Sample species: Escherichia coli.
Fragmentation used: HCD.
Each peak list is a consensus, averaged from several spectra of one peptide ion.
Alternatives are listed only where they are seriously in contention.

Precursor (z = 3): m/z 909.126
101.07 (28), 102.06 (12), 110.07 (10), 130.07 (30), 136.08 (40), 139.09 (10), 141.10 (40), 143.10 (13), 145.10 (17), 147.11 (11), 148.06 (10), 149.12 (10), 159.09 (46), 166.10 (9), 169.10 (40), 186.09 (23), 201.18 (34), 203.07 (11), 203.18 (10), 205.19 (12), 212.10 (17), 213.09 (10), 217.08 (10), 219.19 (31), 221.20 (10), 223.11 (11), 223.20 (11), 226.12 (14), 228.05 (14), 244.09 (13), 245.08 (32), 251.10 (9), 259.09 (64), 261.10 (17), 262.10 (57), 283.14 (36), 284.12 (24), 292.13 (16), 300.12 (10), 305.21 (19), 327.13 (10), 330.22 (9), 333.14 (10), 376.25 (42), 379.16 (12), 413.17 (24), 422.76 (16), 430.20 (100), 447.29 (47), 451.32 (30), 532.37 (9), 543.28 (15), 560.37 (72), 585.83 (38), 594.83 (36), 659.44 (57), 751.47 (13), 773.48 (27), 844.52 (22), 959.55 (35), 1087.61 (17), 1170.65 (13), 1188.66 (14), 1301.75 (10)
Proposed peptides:
- (itraq8)-AALVNADQTLSETWSYQLPANE (confident)
Modified residues: an iTRAQ 8-plex tag on the N-terminus | Chemical formula: C113[13C]7H185N30[15N]O41 | Calculated monoisotopic mass: 2724.3549 Da | Share of listed intensity explained: 64% | Bonds covered: 15 of 21 | Order not fixed by the main ion series: S11-Q17
Ions assigned: 101.07 Q immonium, 102.06 E immonium, 136.08 Y immonium, 141.10 internal PA-28, 148.06 y1, 159.09 W immonium, 169.10 internal PA, 186.09 internal NA, 217.08 internal SE, 223.11 internal SY-28, 244.09 y2-18, 245.08 y2-17, 251.10 internal SY, 262.10 y2, 283.14 internal PAN, 292.13 internal YQ, 305.21 cleaved tag, 333.14 y3, 376.25 b1, 379.16 internal SYQ, 413.17 y4-17, 430.20 y4, 447.29 b2, 532.37 a3, 543.28 y5, 560.37 b3, 659.44 b4, 773.48 b5, 844.52 b6, 959.55 b7, 1087.61 b8, 1170.65 b9-18, 1188.66 b9, 1301.75 b10